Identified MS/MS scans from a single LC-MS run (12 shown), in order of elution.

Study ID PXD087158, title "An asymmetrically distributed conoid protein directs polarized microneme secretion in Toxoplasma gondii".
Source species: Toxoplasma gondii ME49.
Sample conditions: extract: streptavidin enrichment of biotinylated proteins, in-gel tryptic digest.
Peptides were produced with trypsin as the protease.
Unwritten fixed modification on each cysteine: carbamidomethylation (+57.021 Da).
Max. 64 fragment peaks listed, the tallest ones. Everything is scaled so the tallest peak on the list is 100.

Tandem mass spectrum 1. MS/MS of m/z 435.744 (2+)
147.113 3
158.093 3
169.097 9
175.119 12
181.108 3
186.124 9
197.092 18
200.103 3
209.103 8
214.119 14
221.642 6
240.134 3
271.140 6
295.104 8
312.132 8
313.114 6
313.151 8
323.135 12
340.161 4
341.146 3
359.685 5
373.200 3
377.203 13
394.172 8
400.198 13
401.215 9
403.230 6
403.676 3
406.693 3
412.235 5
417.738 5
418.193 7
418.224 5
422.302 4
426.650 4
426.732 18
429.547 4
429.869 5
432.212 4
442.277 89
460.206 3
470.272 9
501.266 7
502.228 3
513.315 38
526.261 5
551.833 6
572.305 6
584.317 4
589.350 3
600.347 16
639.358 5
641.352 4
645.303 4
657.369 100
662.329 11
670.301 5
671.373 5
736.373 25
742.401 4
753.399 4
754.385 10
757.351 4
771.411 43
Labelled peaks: {"y1-NH3": 158.093, "int. AP": 169.097, "y1": 175.119, "a2": 186.124, "b2-NH3": 197.092, "b2": 214.119, "y4++": 221.642, "b3": 271.140, "int. GSAP": 313.151, "b4-H2O": 340.161, "b4-NH3": 341.146, "y8-H2O++": 377.203, "y4": 442.277, "y5": 513.315, "b6": 526.261, "y6": 600.347, "y7-H2O": 639.358, "y7": 657.369, "y8-H2O": 753.399, "y8-NH3": 754.385, "y8": 771.411}
Match: VNGSAPVAR
Chance of being right: 99%
Other possibilities: none close
Modifications: none
Share of listed intensity explained: 61%
Cleavages seen: 7 of 8

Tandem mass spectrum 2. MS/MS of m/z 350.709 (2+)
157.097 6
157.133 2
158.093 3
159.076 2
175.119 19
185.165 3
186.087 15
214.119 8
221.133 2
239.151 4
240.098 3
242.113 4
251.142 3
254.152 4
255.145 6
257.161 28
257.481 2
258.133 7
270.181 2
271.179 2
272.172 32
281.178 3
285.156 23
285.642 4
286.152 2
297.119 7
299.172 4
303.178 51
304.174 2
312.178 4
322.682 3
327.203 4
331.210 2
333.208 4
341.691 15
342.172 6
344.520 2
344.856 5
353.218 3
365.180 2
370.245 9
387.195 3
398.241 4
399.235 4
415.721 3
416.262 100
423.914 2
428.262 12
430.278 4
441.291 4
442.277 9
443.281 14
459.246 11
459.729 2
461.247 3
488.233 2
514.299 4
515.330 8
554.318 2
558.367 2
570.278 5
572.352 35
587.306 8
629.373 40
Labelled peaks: {"int. GV": 157.097, "a3": 158.093, "y1": 175.119, "b3": 186.087, "int. GGV": 214.119, "a4": 257.161, "int. GVL": 270.181, "b4": 285.156, "y3-NH3": 286.152, "y3": 303.178, "int. GGVL": 327.203, "a5": 370.245, "b5": 398.241, "y4-NH3": 399.235, "y4": 416.262, "y5": 515.330, "y6": 572.352, "y7": 629.373}
Match: AGGVLGAR
Chance of being right: 99%
Other possibilities: none close
Modifications: none
Share of listed intensity explained: 61%
Cleavages seen: 6 of 7

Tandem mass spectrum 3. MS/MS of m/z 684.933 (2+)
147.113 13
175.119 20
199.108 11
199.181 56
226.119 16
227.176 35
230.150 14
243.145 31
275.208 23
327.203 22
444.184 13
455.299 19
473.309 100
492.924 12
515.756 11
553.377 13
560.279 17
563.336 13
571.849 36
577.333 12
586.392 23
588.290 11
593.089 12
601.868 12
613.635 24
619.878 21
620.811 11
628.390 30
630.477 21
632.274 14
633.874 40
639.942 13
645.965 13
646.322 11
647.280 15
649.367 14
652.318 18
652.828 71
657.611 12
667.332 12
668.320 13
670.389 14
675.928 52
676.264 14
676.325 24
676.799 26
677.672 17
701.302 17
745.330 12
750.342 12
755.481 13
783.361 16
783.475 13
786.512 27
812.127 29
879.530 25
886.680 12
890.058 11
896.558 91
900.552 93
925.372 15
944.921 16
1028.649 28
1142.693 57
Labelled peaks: {"y1": 147.113, "int. PT": 199.108, "a2": 199.181, "b2": 227.176, "int. TK": 230.150, "int. NK": 243.145, "y2": 275.208, "int. PTK": 327.203, "y4-H2O": 455.299, "y4": 473.309, "y10-NH3++": 563.336, "y10++": 571.849, "y5": 586.392, "y11-NH3++": 619.878, "y11++": 628.390, "prec-H2O++": 675.928, "a7": 755.481, "b7": 783.475, "y7": 786.512, "b8-NH3": 879.530, "b8": 896.558, "y8": 900.552, "y9": 1028.649, "y10": 1142.693}
Match: IINKNTVIPTKK
Chance of being right: 99%
Other possibilities: none close
Modifications: none
Share of listed intensity explained: 55%
Cleavages seen: 9 of 11

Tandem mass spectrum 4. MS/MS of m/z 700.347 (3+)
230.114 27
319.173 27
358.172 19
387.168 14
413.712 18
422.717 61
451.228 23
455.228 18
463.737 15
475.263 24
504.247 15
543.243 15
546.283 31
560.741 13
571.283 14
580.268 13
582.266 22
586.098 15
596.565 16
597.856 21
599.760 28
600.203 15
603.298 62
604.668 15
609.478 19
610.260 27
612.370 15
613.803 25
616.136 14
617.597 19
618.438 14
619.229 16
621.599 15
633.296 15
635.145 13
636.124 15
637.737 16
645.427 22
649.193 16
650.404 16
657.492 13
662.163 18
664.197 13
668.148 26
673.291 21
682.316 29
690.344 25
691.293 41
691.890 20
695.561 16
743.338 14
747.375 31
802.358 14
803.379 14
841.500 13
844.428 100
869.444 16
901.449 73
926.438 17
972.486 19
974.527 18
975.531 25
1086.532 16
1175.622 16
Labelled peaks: {"b2": 230.114, "y3": 319.173, "b3": 358.172, "y10-H2O++": 413.712, "y10++": 422.717, "y11++": 451.228, "y5": 475.263, "b6": 571.283, "y9": 747.375, "y10": 844.428, "b9": 869.444, "y11": 901.449, "y12": 972.486, "y13": 1086.532}
Match: TQQGGVGLQGSNAGPGSGAGVGSR
Chance of being right: 99%
Other possibilities: none close
Modifications: none
Share of listed intensity explained: 33%
Cleavages seen: 11 of 23

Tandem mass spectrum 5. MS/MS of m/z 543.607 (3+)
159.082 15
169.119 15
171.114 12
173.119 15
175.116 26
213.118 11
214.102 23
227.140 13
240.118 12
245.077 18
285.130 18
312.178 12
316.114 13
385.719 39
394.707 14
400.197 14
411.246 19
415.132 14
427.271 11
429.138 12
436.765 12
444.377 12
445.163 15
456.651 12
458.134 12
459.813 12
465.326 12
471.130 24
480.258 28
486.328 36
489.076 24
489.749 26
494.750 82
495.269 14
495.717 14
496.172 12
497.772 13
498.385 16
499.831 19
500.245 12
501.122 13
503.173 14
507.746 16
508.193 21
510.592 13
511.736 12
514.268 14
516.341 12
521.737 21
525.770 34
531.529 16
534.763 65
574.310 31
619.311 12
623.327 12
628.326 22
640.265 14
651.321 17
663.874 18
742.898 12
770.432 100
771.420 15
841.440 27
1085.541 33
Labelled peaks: {"y1": 175.116, "y2": 312.178, "int. DEA": 316.114, "y6++": 385.719, "int. YVH": 400.197, "y3": 411.246, "y9-NH3++": 534.763, "y4": 574.310, "y11++": 628.326, "y6": 770.432, "y9": 1085.541}
Match: GSSAAAVDEAPVYVHR
Chance of being right: 90%
Other possibilities: none close
Modifications: none
Share of listed intensity explained: 29%
Cleavages seen: 7 of 15

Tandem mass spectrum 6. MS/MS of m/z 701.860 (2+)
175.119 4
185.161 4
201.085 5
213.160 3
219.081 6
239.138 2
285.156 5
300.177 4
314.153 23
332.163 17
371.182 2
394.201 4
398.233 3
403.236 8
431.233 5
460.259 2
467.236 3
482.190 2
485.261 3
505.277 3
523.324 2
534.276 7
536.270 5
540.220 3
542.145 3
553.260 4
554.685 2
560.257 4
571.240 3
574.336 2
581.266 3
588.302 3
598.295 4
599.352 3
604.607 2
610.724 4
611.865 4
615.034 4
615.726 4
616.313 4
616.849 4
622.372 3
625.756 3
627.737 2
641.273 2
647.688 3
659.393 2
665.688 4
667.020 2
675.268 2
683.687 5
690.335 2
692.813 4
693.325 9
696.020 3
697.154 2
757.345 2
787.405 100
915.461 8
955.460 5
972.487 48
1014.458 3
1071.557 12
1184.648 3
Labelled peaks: {"y1": 175.119, "int. LV": 213.160, "b2": 219.081, "int. VGQ": 285.156, "b3-H2O": 314.153, "b3": 332.163, "y8++": 394.201, "a4": 403.236, "b4": 431.233, "b6-H2O": 598.295, "b6": 616.313, "y8": 787.405, "y9": 915.461, "y10-NH3": 955.460, "y10": 972.487, "y11": 1071.557, "y12": 1184.648}
Match: MSLVGQPGVSQSGR
Chance of being right: 90%
Other possibilities: none close
Modifications: none
Share of listed intensity explained: 63%
Cleavages seen: 6 of 13

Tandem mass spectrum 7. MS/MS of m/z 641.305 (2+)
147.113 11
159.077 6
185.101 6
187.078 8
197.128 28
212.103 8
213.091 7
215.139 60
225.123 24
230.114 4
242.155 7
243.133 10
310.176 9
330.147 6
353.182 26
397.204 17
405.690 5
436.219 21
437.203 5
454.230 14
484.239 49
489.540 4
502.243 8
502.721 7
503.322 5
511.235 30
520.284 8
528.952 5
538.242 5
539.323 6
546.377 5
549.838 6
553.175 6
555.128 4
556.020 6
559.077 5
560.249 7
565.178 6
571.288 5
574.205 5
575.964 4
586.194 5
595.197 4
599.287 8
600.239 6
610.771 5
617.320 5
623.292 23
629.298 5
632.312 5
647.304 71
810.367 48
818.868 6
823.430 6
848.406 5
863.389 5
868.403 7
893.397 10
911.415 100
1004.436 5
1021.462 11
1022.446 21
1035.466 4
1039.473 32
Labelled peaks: {"y1": 147.113, "int. QT-H2O": 212.103, "a2": 215.139, "b2-H2O": 225.123, "int. QT": 230.114, "b2": 243.133, "y2": 310.176, "b3-H2O": 353.182, "y3": 397.204, "y6++": 405.690, "b4-H2O": 454.230, "y4": 484.239, "y8-H2O++": 511.235, "y5-H2O": 629.298, "y5": 647.304, "y6": 810.367, "y7-H2O": 893.397, "y7": 911.415, "y8-H2O": 1021.462, "y8-NH3": 1022.446, "y8": 1039.473}
Match: ELQTYYSSYK
Chance of being right: 99%
Other possibilities: none close
Modifications: none
Share of listed intensity explained: 66%
Cleavages seen: 8 of 9

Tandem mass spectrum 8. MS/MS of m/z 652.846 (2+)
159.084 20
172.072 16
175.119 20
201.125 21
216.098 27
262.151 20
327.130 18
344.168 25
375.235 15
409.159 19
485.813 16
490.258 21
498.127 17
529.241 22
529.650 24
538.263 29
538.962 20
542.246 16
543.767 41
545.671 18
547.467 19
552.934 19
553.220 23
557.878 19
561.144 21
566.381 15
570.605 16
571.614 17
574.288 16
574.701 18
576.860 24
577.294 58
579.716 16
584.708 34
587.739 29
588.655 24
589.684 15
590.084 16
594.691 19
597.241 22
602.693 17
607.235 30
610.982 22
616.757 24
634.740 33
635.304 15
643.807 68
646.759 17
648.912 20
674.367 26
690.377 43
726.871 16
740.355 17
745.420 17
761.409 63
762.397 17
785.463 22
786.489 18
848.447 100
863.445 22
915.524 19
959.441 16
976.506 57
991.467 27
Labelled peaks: {"y1": 175.119, "b2": 201.125, "y2": 262.151, "y3": 375.235, "y4": 490.258, "y5": 577.294, "y6": 690.377, "y7": 761.409, "y8": 848.447, "y9": 976.506}
Match: LSQQSALSDISR
Chance of being right: 99%
Other possibilities: none close
Modifications: none
Share of listed intensity explained: 26%
Cleavages seen: 10 of 11

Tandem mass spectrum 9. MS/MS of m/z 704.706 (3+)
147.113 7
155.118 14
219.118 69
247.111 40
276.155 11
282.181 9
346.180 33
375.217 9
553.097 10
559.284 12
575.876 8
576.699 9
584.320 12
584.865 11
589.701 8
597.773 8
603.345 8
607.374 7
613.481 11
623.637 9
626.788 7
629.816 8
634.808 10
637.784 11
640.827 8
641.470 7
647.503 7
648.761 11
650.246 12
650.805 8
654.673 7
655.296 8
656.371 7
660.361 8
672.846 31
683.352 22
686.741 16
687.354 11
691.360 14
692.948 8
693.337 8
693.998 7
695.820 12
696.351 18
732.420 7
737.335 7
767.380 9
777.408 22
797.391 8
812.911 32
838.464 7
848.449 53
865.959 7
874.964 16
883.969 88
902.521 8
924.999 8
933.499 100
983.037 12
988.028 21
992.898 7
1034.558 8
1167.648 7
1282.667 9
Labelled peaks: {"y1": 147.113, "a2": 219.118, "b2": 247.111, "y2": 276.155, "b3-CH4SO": 282.181, "b3": 346.180, "b6": 559.284, "y14++": 777.408, "b16++": 812.911, "y16++": 848.449, "y17-H2O++": 874.964, "y17++": 883.969, "y8": 902.521, "y18-NH3++": 924.999, "y18++": 933.499, "y19++": 983.037}
Match: M[+15.9949]VVAAAGDVDHKELTALVEK
Chance of being right: 99%
Other possibilities: none close
Modifications: oxidation on M1
Share of listed intensity explained: 52%
Cleavages seen: 9 of 19

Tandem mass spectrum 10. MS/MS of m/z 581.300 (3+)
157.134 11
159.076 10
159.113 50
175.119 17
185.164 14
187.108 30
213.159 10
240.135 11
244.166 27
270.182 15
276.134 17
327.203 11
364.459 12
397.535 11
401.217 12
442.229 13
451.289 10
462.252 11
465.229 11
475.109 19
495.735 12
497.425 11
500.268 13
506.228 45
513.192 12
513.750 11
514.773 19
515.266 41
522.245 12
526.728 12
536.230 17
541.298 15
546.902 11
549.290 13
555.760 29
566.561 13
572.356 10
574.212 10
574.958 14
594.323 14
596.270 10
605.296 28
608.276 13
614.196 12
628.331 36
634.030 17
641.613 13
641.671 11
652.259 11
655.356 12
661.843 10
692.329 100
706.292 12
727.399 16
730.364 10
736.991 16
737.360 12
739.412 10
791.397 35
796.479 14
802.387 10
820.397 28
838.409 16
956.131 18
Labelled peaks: {"a2": 159.113, "b2": 187.108, "y2": 244.166, "int. AFG": 276.134, "y3-CH4SO": 327.203, "y4-CH4SO": 442.229, "y4": 506.228, "b5-H2O": 515.266, "y5-CH4SO": 541.298, "y5": 605.296, "y6-CH4SO": 628.331, "y6": 692.329, "y7-CH4SO": 727.399, "b7": 737.360, "y7": 791.397, "b8-H2O": 820.397, "b8": 838.409}
Match: SVFQAFGTIVSVDM[+15.9949]PK
Chance of being right: 99%
Other possibilities: none close
Modifications: oxidation on M14
Share of listed intensity explained: 46%
Cleavages seen: 8 of 15

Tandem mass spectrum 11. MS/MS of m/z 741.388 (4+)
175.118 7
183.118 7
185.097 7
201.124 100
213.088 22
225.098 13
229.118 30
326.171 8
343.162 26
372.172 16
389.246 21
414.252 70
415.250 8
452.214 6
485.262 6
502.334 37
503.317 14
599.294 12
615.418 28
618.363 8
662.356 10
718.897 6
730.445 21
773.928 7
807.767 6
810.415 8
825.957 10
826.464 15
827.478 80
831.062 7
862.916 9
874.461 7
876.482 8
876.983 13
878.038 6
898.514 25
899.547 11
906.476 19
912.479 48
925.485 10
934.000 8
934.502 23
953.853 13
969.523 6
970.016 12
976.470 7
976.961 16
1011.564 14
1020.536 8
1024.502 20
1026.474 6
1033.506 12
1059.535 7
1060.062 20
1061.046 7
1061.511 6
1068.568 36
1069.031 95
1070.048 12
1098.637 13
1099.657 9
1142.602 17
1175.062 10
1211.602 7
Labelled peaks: {"y1": 175.118, "a2": 201.124, "int. PD": 213.088, "int. SH": 225.098, "b2": 229.118, "int. PDI": 326.171, "b3": 343.162, "y3": 389.246, "y7++": 414.252, "y4": 502.334, "y5": 615.418, "y11++": 618.363, "y6": 730.445, "y14-NH3++": 773.928, "y15++": 825.957, "y15++ 13C": 826.464, "y16++": 876.482, "y16++ 13C": 876.983, "y17-NH3++": 925.485, "y17++": 934.000, "y18++": 969.523, "y18++ 13C": 970.016, "b18++": 976.470, "b19-NH3++": 1024.502, "y20-NH3++": 1060.062, "y20++": 1068.568, "y10": 1098.637}
Match: DLNISHFPTADTSQISHSLAPDILTLR
Chance of being right: 99%
Other possibilities: none close
Modifications: none
Share of listed intensity explained: 50%
Cleavages seen: 16 of 26

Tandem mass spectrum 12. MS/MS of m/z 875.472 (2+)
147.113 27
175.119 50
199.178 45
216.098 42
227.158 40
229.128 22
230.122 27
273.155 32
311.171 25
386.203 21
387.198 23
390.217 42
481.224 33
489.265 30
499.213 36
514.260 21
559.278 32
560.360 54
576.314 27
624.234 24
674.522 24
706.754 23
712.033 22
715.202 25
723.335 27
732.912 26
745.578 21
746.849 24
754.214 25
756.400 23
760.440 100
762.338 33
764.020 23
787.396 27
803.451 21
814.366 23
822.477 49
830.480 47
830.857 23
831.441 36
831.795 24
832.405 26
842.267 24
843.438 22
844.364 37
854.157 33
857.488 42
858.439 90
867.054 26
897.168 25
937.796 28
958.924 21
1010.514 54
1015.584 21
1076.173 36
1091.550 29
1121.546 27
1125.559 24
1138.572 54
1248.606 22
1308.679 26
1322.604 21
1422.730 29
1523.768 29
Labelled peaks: {"y1": 147.113, "y3": 390.217, "y5": 576.314, "y9": 1010.514, "y10-NH3": 1121.546, "y10": 1138.572, "y12": 1308.679, "y13": 1422.730, "y14": 1523.768}
Match: ILTNGLQGMVFSVGWK
Chance of being right: 99%
Other possibilities: none close
Modifications: none
Share of listed intensity explained: 15%
Cleavages seen: 8 of 15